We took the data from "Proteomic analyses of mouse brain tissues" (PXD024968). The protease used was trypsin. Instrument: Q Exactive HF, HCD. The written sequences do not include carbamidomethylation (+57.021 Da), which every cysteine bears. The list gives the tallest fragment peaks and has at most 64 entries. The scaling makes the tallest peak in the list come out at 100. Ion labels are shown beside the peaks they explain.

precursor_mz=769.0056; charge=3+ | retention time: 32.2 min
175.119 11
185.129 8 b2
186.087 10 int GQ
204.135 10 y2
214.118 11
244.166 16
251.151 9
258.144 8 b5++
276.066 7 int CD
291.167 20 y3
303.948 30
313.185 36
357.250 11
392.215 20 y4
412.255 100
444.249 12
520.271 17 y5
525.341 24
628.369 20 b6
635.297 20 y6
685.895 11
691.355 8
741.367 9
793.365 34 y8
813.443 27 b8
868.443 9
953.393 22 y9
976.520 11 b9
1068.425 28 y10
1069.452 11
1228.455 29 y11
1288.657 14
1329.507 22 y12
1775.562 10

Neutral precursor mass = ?
The calculation (m/z − 1.00728) × 3 returns 2303.995 Da.

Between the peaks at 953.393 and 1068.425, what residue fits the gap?
Gap: 115.032 | Match: aspartate (D) | Residue mass: 115.027

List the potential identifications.
ALKSDIGQYTCDCGTDQTSGK
Estimated probability: 0.99

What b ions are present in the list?
b2, b5, b6, b8 and b9.

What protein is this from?
Titin (Ttn, A2ASS6), residues 13868 to 13888.